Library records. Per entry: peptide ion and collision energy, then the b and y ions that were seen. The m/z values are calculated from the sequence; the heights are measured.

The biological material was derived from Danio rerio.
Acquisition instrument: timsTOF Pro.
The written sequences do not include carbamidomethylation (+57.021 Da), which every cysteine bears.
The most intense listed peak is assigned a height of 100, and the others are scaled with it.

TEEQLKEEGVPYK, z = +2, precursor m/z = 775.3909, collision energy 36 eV
310.176|50 y2
360.140|46 b3
407.229|100 y3
488.199|40 b4
506.297|32 y4
563.319|52 y5
601.283|29 b5
692.361|18 y6
729.378|25 b6
821.404|54 y7
858.420|37 b7
949.499|47 y8
987.463|12 b8
1044.484|9 b9
1062.583|40 y9
1143.553|23 b10
1190.642|8 y10

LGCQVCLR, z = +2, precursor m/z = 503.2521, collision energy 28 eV
288.203|49 y2
448.234|56 y3
459.202|30 b4
547.302|79 y4
675.361|100 y5
718.301|73 b6
835.391|100 y6
892.413|77 y7

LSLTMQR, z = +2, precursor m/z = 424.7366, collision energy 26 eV
201.123|24 b2
303.178|17 y2
415.255|21 b4
434.218|44 y3
535.266|45 y4
648.350|100 y5
735.382|95 y6

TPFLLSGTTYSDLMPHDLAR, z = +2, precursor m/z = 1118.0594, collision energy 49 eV
246.156|43 y2
346.176|64 b3
359.240|10 y3
459.260|46 b4
474.267|22 y4
572.344|39 b5
611.326|11 y5
659.376|27 b6
708.379|100 y6
716.398|33 b7
817.445|19 b8
839.419|39 y7
918.493|56 b9
952.503|17 y8
1067.530|11 y9
1081.556|18 b10
1154.562|26 y10
1168.589|10 b11
1283.615|44 b12
1317.626|20 y11
1396.699|24 b13
1418.673|8 y12
1519.721|29 y13
1663.774|11 y15

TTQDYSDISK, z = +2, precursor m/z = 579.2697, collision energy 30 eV
203.103|7 b2
234.145|51 y2
331.161|7 b3
347.229|62 y3
446.188|16 b4
462.256|58 y4
549.288|100 y5
609.251|23 b5
712.351|7 y6
811.310|23 b7
827.378|14 y7
955.437|35 y8
1056.484|16 y9

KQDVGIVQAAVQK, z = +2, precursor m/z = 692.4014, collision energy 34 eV
257.161|47 b2
275.171|67 y2
372.188|75 b3
374.240|48 y3
445.277|100 y4
471.256|43 b4
516.314|55 y5
528.278|68 b5
641.362|69 b6
644.373|89 y6
740.430|16 b7
743.441|53 y7
856.525|19 y8
868.489|23 b8
913.547|72 y9
939.526|11 b9
1010.563|39 b10
1012.615|27 y10
1109.631|38 b11
1127.642|14 y11
1237.690|29 b12
1255.700|19 y12

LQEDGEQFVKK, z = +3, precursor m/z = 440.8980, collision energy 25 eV
242.150|36 b2
275.208|71 y2
325.205|74 y5 2+
374.276|55 y3
418.237|44 y7 2+
475.751|32 y8 2+
486.219|10 b4
521.345|100 y4
540.272|91 y9 2+
543.241|26 b5
587.791|56 b10 2+
604.301|57 y10 2+
649.403|51 y5
672.284|30 b6
778.446|40 y6
800.342|10 b7
835.467|53 y7
950.494|44 y8

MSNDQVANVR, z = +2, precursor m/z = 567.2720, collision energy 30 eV
219.080|15 b2
274.187|11 y2
333.123|10 b3
388.230|26 y3
448.150|31 b4
459.267|100 y4
558.336|89 y5
576.208|20 b5
675.277|12 b6
686.394|30 y6
746.314|8 b7
801.421|50 y7
860.357|6 b8
915.464|22 y8
959.425|11 b9
1002.496|17 y9

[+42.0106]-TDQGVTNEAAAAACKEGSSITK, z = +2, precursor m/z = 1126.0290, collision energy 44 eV
361.245|42 y3
387.151|36 b3
444.173|37 b4
448.277|37 y4
543.241|24 b5
644.289|100 b6
721.373|42 y7
849.468|9 y8
887.374|29 b8
1029.448|10 b10
1080.535|42 y10
1151.573|10 y11
1222.610|10 y12
1293.647|34 y13

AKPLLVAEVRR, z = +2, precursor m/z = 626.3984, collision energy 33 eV
297.192|64 b3
331.220|26 y2
410.276|29 b4
430.288|66 y3
523.360|30 b5
559.331|49 y4
622.429|81 b6
630.368|26 y5
693.466|16 b7
729.437|100 y6
822.508|54 b8
842.521|93 y7
955.605|44 y8
1052.657|60 y9

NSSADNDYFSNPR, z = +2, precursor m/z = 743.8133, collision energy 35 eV
202.082|14 b2
272.172|8 y2
289.114|30 b3
360.151|31 b4
386.215|18 y3
473.247|52 y4
475.178|45 b5
589.221|6 b6
620.315|100 y5
704.248|34 b7
783.378|63 y6
867.312|8 b8
898.405|25 y7
1012.448|19 y8
1101.412|6 b10
1127.475|23 y9
1198.512|25 y10
1285.544|19 y11

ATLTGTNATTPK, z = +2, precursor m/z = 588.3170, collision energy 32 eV
244.166|74 y2
345.213|24 y3
387.224|23 b4
444.245|40 b5
446.261|35 y4
517.298|53 y5
545.293|30 b6
631.341|7 y6
659.336|11 b7
730.373|7 b8
732.389|33 y7
789.410|75 y8
890.458|100 y9
1003.542|29 y10

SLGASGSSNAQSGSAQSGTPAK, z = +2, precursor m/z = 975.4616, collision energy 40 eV
201.123|72 b2
258.145|39 b3
315.203|35 y3
329.182|22 b4
416.214|45 b5
416.250|46 y4
473.272|42 y5
560.304|38 y6
688.362|33 y7
759.400|100 y8
761.342|28 b9
832.380|24 b10
846.432|11 y9
903.453|33 y10
960.438|29 b11
990.485|42 y11
1047.470|34 b12
1118.544|42 y12
1189.581|23 y13
1262.561|12 b15
1635.720|11 b19